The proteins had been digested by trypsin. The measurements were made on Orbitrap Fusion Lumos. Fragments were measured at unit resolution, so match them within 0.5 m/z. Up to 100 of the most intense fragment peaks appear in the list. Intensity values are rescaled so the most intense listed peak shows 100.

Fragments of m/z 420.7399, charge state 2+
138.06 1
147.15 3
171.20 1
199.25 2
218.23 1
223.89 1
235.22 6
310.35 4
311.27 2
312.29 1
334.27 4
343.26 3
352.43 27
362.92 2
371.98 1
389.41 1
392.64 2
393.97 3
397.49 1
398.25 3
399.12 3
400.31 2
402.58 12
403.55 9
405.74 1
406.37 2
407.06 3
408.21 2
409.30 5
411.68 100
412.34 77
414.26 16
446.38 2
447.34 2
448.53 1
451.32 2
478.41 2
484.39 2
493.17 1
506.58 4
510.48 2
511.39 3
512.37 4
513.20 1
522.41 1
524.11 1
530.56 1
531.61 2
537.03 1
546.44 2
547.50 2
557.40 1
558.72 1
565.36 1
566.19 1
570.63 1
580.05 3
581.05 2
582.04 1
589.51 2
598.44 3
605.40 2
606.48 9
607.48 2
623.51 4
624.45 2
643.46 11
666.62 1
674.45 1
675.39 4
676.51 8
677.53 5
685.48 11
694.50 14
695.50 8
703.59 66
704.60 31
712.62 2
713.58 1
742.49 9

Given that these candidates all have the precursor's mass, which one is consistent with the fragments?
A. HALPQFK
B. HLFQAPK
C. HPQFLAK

The answer is C, HPQFLAK.

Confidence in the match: confident, 99%
Assignments:
y1	147.15
b2	235.22
y6 2+	352.43
p-H2O 2+	411.68
y4	478.41
b5-H2O	605.40
y5	606.48
y5 isotope	607.48
b5	623.51
b6-H2O	676.51
y6-H2O	685.48
b6	694.50
b6 isotope	695.50
y6	703.59
y6 isotope	704.60